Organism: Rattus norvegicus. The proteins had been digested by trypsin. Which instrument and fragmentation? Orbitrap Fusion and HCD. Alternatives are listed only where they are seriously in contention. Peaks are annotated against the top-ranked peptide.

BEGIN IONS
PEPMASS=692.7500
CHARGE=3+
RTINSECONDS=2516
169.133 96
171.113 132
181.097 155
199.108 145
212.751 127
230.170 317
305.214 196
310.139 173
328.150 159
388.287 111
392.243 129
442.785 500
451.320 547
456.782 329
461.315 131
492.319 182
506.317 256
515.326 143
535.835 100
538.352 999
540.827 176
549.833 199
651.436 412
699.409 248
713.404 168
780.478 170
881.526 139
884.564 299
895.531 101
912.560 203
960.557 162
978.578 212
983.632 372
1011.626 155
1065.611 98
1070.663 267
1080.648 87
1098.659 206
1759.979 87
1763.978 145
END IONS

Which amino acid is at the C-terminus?
The residue is lysine (K).

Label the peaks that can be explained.
451.320 [y1], 538.352 [y2], 651.436 [y3], 780.478 [y4], 881.526 [y5], 978.578 [y6], 1065.611 [y7], 461.315 [b1], 912.560 [b6], 456.782 [b6^2], 1011.626 [b7], 506.317 [b7^2], 1098.659 [b8], 549.833 [b8^2], 713.404 [b11^2], 515.326 [b2-NH3], 699.409 [b4-NH3], 895.531 [b6-NH3], 1080.648 [b8-H2O], 540.827 [b8-H2O^2], 884.564 [a6], 983.632 [a7], 1070.663 [a8], 171.113 [internal PT-CO], 181.097 [internal PT-H2O], 199.108 [internal PT], 310.139 [internal PTE-H2O], 328.150 [internal PTE], 305.214 [tag ion]

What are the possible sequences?
(tmtpro)-RAPSPVVSPTELSK(tmtpro) (firm)

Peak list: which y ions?
y1, y2, y3, y4, y5, y6 and y7.